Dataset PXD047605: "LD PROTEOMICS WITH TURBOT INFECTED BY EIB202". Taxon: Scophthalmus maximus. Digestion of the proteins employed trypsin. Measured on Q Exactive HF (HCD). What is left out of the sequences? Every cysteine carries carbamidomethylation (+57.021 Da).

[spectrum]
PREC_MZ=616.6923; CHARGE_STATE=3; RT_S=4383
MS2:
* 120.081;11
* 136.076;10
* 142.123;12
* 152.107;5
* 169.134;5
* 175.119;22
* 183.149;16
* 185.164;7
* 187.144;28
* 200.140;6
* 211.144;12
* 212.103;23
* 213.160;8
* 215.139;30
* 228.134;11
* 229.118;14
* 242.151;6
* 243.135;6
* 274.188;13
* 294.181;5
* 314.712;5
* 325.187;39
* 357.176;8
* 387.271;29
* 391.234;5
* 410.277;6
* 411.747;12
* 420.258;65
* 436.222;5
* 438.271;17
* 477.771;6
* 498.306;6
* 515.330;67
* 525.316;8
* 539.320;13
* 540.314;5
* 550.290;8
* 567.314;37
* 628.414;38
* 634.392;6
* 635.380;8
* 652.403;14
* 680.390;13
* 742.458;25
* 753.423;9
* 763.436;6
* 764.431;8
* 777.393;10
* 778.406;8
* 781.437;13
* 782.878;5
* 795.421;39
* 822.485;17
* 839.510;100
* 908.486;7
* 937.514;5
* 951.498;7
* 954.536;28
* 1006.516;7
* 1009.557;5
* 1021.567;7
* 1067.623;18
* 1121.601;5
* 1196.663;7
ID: LTPLNLEIDPNIQIVR, 0.99
Elemental formula: C83H142N22O25; Calculated mass: 1847.0516 Da; Mass error: +1.8 ppm; Matched intensity: 78%; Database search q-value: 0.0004; Precursor neutral mass: 1847.055 Da; Residues whose order the peaks leave open: L1-T2, P3-N5
Assignments: 175.119 -> y(1), 183.149 -> int. PL-28, 185.164 -> int. IV-28, 187.144 -> a(2), 200.140 -> int. LN-28, 211.144 -> int. PL, 212.103 -> int. PN, 213.160 -> int. IV, 215.139 -> b(2), 228.134 -> int. LN, 229.118 -> int. ID, 242.151 -> int. IQ, 243.135 -> int. LE, 274.188 -> y(2), 294.181 -> b(3)-18, 314.712 -> y(5)^2+, 325.187 -> int. PLN, 357.176 -> int. NLE, 387.271 -> y(3), 411.747 -> y(7)-17^2+, 420.258 -> y(7)^2+, 438.271 -> int. PLNL, 477.771 -> y(8)^2+, 498.306 -> y(4)-17, 515.330 -> y(4), 539.320 -> b(5), 567.314 -> int. PLNLE, 628.414 -> y(5), 634.392 -> b(6)-18, 635.380 -> b(6)-17, 652.403 -> b(6), 742.458 -> y(6), 763.436 -> b(7)-18, 822.485 -> y(7)-17, 839.510 -> y(7), 937.514 -> y(8)-17, 954.536 -> y(8), 1009.557 -> b(9), 1067.623 -> y(9), 1196.663 -> y(10)